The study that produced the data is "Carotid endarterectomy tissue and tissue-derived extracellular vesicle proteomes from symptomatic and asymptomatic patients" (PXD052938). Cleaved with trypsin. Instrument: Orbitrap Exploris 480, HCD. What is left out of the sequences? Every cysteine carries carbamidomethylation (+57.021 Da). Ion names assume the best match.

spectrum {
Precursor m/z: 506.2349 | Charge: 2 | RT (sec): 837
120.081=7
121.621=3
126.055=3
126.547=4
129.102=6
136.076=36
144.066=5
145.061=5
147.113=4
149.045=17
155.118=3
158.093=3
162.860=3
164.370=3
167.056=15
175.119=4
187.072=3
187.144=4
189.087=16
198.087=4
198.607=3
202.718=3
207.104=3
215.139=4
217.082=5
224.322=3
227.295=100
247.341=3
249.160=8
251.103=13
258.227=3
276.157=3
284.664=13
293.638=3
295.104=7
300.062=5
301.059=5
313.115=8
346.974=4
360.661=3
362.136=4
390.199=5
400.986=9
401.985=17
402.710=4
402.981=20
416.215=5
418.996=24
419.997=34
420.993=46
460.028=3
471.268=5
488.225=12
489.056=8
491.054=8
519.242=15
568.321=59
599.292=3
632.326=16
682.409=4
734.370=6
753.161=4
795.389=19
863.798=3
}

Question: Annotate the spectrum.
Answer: [(147.113, "y1"), (276.157, "y2"), (390.199, "y3"), (519.242, "y4"), (632.326, "y5"), (795.389, "y6"), (217.082, "b2"), (129.102, "y1-H2O"), (362.136, "b3-H2O"), (189.087, "a2"), (136.076, "immonium Y")]

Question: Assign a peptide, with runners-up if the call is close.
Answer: DTYIENEK
Certainty: 0.99